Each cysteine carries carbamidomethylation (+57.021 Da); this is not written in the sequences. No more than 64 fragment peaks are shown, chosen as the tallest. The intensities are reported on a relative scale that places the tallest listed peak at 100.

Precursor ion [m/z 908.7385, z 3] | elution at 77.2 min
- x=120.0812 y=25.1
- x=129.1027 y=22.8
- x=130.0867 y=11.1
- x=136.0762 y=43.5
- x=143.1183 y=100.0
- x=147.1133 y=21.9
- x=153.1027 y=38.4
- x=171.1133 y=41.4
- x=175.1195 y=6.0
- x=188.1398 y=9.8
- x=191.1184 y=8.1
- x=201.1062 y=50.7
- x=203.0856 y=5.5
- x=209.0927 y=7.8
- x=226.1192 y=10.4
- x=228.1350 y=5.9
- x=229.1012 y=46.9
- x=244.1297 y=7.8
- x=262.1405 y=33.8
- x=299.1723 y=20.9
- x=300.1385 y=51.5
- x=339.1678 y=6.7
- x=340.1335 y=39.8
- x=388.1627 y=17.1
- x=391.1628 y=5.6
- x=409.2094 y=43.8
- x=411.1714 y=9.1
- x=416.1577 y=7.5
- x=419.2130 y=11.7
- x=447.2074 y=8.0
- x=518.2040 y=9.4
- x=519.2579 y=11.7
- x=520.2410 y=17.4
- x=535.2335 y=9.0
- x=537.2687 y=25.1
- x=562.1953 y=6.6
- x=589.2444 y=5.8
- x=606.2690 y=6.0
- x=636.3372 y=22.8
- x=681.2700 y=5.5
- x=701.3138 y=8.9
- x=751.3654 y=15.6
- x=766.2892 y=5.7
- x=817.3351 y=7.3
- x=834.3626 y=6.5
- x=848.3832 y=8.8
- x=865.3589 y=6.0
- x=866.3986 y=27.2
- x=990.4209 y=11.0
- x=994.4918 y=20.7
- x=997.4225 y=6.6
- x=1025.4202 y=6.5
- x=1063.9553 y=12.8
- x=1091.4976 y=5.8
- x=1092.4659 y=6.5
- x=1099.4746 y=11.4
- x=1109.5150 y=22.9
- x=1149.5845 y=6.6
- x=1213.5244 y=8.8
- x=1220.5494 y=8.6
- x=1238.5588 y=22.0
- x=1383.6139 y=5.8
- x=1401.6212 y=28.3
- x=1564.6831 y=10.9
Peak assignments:
| m/z | ion |
|---|---|
| 147.1133 | y(1) +K |
| 262.1405 | y(2) +D |
| 409.2094 | y(3) +F |
| 537.2687 | y(4) +Q |
| 636.3372 | y(5) +V |
| 751.3654 | y(6) +D |
| 866.3986 | y(7) +D |
| 994.4918 | y(8) +K |
| 1109.5150 | y(9) +D |
| 1238.5588 | y(10) +E |
| 1401.6212 | y(11) +Y |
| 701.3138 | y(11)^2 |
| 1564.6831 | y(12) +Y |
| 990.4209 | y(16)^2 |
| 1063.9553 | y(17)^2 +F |
| 1099.4746 | y(18)^2 +A |
| 1213.5244 | y(20)^2 +PM |
| 171.1133 | b(2) +GL |
| 299.1723 | b(3) +Q |
| 129.1027 | y(1)-H2O |
| 130.0867 | y(1)-NH3 |
| 244.1297 | y(2)-H2O |
| 519.2579 | y(4)-H2O |
| 520.2410 | y(4)-NH3 |
| 848.3832 | y(7)-H2O |
| 1091.4976 | y(9)-H2O |
| 1220.5494 | y(10)-H2O |
| 1383.6139 | y(11)-H2O |
| 153.1027 | b(2)-H2O |
| 143.1183 | a(2) |
| 201.1062 | int. PM-CO |
| 203.0856 | int. MA |
| 226.1192 | int. QP |
| 228.1350 | int. VQ |
| 229.1012 | int. PM |
| 300.1385 | int. PMA |
| 391.1628 | int. QFD |
| 416.1577 | int. FND(-18.01)G |
| 447.2074 | int. PMAF |
| 120.0812 | imm F |
| 136.0762 | imm Y |
Candidate: GLQPMAFND(-18.01)GFYYEDKDDVQFDK (highly likely)
Mods: dehydration on D9
Chemical formula: C124H170N28O40S
Calculated monoisotopic mass: 2723.1850 Da
Precursor error: +3.2 ppm
Share of listed intensity explained: 81%
Cleavages seen: 17 of 22
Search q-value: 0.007
Precursor neutral mass: 2723.194 Da

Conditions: The protein sample was treated with trypsin for digestion. The peptide ions were fragmented by HCD; the mass spectrometer was Orbitrap Fusion Lumos.